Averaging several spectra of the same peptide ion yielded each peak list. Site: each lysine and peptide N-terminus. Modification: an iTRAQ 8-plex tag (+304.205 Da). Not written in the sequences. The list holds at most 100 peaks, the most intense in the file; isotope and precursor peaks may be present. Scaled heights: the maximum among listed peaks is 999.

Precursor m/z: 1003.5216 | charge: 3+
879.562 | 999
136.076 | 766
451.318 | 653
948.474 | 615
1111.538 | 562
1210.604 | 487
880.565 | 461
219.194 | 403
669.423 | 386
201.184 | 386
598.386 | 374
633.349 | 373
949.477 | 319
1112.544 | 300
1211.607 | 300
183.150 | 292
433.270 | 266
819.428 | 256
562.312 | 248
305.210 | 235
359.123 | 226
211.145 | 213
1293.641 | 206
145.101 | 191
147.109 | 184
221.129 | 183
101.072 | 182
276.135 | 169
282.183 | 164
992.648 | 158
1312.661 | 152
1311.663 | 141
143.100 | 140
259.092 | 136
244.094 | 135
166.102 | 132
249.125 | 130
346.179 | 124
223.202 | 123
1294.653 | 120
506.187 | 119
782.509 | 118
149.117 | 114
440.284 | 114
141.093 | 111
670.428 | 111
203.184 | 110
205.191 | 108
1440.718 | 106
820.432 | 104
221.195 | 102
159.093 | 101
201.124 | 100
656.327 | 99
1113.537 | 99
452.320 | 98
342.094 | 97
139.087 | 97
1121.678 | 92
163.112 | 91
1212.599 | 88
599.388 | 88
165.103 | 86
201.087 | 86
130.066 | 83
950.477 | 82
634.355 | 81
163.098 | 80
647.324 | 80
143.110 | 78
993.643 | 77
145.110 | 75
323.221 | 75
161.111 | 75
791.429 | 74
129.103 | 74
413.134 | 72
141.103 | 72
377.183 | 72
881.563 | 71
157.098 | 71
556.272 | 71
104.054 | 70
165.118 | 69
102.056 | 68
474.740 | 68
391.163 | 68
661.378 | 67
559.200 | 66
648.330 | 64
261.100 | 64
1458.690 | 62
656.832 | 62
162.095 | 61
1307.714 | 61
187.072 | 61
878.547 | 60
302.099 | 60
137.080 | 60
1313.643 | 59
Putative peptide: QEAWEYVTFQDDAELPLAFK
Conf.: 99%
Modifications: only the fixed ones | Calculated monoisotopic mass: 3007.5429 Da | Intensity explained: 73% | Bonds covered: 15 of 19 | Protein: UDP-3-O-acyl-N-acetylglucosamine deacetylase (lpxC, P0A725)
Matched peaks:
- y1+, 451.318
- y2+, 598.386
- y3+, 669.423
- y4+, 782.509
- y5+, 879.562
- y5++, 440.284
- y6+, 992.648
- y7+, 1121.678
- b1+, 433.270
- b2+, 562.312
- b3+, 633.349
- b4+, 819.428
- b5+, 948.474
- b6+, 1111.538
- b7+, 1210.604
- b8+, 1311.663
- b8-H2O+, 1293.641
- b9-H2O+, 1440.718
- a4+, 791.429
- internal-LP-CO, 183.150
- internal-DA, 187.072
- internal-EA, 201.087
- internal-VT, 201.124
- internal-LP, 211.145
- internal-TF-CO, 221.129
- internal-QD, 244.094
- internal-TF, 249.125
- internal-FQ, 276.135
- internal-PLA, 282.183
- internal-DDA, 302.099
- internal-QDD, 359.123
- internal-TFQ, 377.183
- internal-FQD, 391.163
- internal-FQDD, 506.187
- Imm-Q, 101.072
- Imm-E, 102.056
- Imm-Y, 136.076
- Imm-W, 159.093
- tag ion, 305.210
- Imm-Y iso1, 137.080
- y1+ iso1, 452.320
- y2+ iso1, 599.388
- b3+ iso1, 634.355
- y3+ iso1, 670.428
- b4+ iso1, 820.432
- y5+ iso1, 880.565
- y5+ iso2, 881.563
- b5+ iso1, 949.477
- b5+ iso2, 950.477
- y6+ iso1, 993.643
- b6+ iso1, 1112.544
- b6+ iso2, 1113.537
- b7+ iso1, 1211.607
- b7+ iso2, 1212.599
- b8-H2O+ iso1, 1294.653
- b8+ iso1, 1312.661
- b8+ iso2, 1313.643

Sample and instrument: The sample was sourced from Escherichia coli. Fragmentation technique: HCD.